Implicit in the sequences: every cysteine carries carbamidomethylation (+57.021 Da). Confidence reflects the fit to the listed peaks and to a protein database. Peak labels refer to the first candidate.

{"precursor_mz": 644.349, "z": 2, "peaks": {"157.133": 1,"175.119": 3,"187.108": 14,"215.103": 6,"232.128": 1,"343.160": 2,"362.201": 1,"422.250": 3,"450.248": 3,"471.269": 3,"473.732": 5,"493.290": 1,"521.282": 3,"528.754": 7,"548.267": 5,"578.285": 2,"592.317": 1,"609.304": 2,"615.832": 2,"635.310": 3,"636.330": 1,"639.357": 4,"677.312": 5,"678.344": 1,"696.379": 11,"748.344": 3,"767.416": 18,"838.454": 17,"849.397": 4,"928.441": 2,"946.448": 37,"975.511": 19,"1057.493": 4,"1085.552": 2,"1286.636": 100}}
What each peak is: a2 at 157.133; y1 at 175.119; a4 at 422.250; b4 at 450.248; y4 at 471.269; a5 at 493.290; b5 at 521.282; b6 at 592.317; y6 at 639.357; y7 at 696.379; y8 at 767.416; y9 at 838.454; y10 at 975.511
Top candidate: ALQHAAGPAPAQR
How sure: very high, 99%
PTMs: none; Formula: C55H90N20O16; Theoretical neutral mass: 1286.6844 Da; Explained intensity: 29%; Backbone bonds with an ion: 7 of 12; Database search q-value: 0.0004; Protein match: Prolyl endopeptidase (LOC113496371, A0A7E5VSN9); Observed mass: 1286.683 Da

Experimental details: The study covers Spodoptera frugiperda and Trichoplusia ni. Sample details: strain: High Five; material: cells; extract: tryptic peptides, high pH reversed-phase prefractionated; method: MaxQuant Andromeda peak list, HCD FTMS. The protein sample was treated with trypsin for digestion. Processing: isotope clusters collapsed and converted to charge 1; other peaks left as measured.